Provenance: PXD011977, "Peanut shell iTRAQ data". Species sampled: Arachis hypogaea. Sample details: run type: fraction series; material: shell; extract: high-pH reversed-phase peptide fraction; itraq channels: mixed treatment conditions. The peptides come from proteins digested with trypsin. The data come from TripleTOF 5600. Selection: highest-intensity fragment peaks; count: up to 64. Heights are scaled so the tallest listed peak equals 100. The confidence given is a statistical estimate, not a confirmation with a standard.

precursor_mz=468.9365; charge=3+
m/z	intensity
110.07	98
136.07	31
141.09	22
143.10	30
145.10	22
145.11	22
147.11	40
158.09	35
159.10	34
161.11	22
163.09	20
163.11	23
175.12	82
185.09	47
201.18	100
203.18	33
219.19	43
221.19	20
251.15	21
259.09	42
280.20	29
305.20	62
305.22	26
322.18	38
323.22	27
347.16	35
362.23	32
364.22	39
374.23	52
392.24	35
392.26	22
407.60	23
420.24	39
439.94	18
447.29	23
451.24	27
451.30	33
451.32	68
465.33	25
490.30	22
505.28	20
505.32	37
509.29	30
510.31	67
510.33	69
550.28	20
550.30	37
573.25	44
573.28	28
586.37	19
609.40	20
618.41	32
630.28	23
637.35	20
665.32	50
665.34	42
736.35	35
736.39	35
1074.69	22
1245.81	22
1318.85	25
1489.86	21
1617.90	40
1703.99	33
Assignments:
158.09	y1-NH3
175.12	y1
347.16	y3
392.24	b1
505.32	b2
573.25	y5
618.41	b3
First choice: [+304.2054]-SIILTPEGDR
P(correct): 90%
Error: -3.6 ppm